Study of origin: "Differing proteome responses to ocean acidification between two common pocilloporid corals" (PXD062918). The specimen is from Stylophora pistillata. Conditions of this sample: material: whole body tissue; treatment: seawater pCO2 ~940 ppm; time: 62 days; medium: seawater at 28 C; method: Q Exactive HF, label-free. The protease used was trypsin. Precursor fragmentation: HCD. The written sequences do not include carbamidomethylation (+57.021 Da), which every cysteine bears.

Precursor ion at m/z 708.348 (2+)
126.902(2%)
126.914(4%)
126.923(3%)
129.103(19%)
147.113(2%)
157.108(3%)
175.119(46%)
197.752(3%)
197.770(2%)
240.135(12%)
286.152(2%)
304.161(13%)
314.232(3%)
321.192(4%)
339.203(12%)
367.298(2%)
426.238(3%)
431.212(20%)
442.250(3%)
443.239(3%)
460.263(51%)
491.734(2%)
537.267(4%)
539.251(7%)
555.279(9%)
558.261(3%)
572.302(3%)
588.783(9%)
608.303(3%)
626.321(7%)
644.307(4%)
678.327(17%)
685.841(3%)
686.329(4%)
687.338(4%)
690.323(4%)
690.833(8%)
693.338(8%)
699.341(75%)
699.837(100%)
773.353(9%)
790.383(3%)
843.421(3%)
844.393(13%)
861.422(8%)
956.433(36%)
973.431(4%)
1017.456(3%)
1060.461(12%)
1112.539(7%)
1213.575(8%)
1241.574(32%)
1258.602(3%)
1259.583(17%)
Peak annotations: 699.837 is p-NH3++, 699.341 is p-H2O++, 460.263 is y3, 175.119 is y1, 956.433 is b9, 1241.574 is b11, 431.212 is y7++, 844.393 is y7-NH3, 304.161 is y2, 240.135 is b2, 1060.461 is y9-NH3, 339.203 is b3, 588.783 is y10++, 773.353 is y6-NH3, 555.279 is b5, 861.422 is y7, 1213.575 is a11, 539.251 is y9++, 1112.539 is b10, 626.321 is b6, 321.192 is b3-H2O, 686.329 is y5-NH3, 537.267 is b5-H2O, 973.431 is y8-NH3, 426.238 is b4, 157.108 is y1-H2O, 442.250 is y3-H2O, 558.261 is y4-NH3, 443.239 is y3-NH3, 790.383 is y6, 608.303 is b6-H2O, 286.152 is y2-H2O
Putative peptide: [-17.0265]-QKVSEASQDRER
Reliability: confident, 99%
Calculated monoisotopic mass: 1414.6801 Da
Bond coverage: 8 of 11
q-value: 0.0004
Species: Stylophora pistillata
Stretches of unproven order: Q1-K2, S7-D9